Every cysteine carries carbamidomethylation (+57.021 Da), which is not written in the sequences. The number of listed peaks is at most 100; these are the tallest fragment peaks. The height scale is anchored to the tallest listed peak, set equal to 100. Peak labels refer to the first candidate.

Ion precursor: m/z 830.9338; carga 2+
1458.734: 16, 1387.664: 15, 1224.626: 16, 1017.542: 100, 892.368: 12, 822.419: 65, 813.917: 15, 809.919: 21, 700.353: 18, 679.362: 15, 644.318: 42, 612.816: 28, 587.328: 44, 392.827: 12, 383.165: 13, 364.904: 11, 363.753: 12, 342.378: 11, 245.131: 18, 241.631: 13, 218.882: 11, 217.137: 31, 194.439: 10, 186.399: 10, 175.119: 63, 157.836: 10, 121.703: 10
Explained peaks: 175.119 y1 +R, 679.362 y5, 1017.542 y8 +PLQ, 587.328 y9++ +R, 245.131 b2 +ML, 644.318 b5 +NER, 1224.626 b10, 612.816 b10++, 1387.664 b11 +Y, 700.353 y11-NH3++, 217.137 a2, 822.419 parent-NH3++
Peptide matches:
1) MLNERPLQNQYVR [99%]
Mods: none
Chemical formula: C71H117N23O21S
Calculated mass: 1659.8515 Da
Mass error: +0.9 ppm
Precursor neutral mass: 1659.853 Da
Order not shown by the fragments: M1-L2, N3-E4, P6-Q8, N9-Q10

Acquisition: Species listed for the study: Leishmania tarentolae and Trypanosoma cruzi cruzi. The digestion used trypsin. Instrument of acquisition: Q Exactive.